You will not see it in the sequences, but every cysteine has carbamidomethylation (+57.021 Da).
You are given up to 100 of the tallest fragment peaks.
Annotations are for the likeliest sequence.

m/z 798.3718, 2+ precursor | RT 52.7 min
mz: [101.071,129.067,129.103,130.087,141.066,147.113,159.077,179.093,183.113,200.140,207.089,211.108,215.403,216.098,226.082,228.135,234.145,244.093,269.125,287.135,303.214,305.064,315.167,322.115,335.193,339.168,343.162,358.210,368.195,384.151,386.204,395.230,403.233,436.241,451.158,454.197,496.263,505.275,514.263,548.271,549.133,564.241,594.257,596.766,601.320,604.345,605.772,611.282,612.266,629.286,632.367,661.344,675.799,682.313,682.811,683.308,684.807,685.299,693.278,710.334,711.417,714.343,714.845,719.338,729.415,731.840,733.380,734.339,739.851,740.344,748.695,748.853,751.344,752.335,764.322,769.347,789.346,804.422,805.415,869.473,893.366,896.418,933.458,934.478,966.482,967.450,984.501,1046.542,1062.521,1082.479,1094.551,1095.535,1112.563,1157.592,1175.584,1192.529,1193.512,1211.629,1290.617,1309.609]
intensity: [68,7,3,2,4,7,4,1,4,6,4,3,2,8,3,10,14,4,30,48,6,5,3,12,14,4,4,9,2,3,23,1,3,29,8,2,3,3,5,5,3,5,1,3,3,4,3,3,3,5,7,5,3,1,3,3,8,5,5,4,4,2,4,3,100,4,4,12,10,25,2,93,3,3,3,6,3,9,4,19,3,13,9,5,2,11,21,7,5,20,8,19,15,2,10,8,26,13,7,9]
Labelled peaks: 147.113 is y_1, 234.145 is y_2, 335.193 is y_3, 436.241 is y_4, 632.367 is y_6, 729.415 is y_7, 896.418 is y_8, 967.450 is y_9, 1082.479 is y_10, 605.772 is y_11(2+), 1309.609 is y_12, 719.338 is y_13(2+), 159.077 is b_2, 287.135 is b_3, 386.204 is b_4, 514.263 is b_5, 629.286 is b_6, 129.103 is y_1-H2O, 130.087 is y_1-NH3, 869.473 is y_9-H3PO4, 984.501 is y_10-H3PO4, 1112.563 is y_11-H3PO4, 1192.529 is y_11-H2O, 1193.512 is y_11-NH3, 596.766 is y_11-H2O(2+), 1211.629 is y_12-H3PO4, 710.334 is y_13-H2O(2+), 141.066 is b_2-H2O, 269.125 is b_3-H2O, 368.195 is b_4-H2O, 611.282 is b_6-H2O, 612.266 is b_6-NH3, 682.313 is b_7-H2O, 769.347 is b_8-H3PO4, 1062.521 is b_11-H3PO4, 358.210 is a_4, 200.140 is int QV-CO, 216.098 is int SQ, 228.135 is int QV, 244.093 is int QD, 315.167 is int SQV, 343.162 is int VQD, 395.230 is int PPVT, 101.071 is Imm-Q
Best hit: ASQVQDAS[+79.9663]PPVTTSK, near certain
Modified residues: phosphorylation on S8
Elemental formula: C63H107N18O28P
Precursor mass error: +3.2 ppm
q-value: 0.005
From protein: ATP-dependent RNA helicase (DDX24, A0A8V0Z289)
Species: Gallus gallus
Precursor neutral mass: 1594.729 Da
Stretches of unproven order: A1-S2, P10-V11

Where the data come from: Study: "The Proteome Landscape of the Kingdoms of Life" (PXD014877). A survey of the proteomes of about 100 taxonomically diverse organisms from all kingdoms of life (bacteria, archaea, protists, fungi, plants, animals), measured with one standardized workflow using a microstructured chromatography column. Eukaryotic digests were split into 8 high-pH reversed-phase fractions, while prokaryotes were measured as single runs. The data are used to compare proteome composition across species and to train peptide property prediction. Sample conditions: organism: Gallus gallus; fraction: high-pH fraction 7. The protease used was trypsin. Acquisition details: instrument Q Exactive, fragmentation HCD.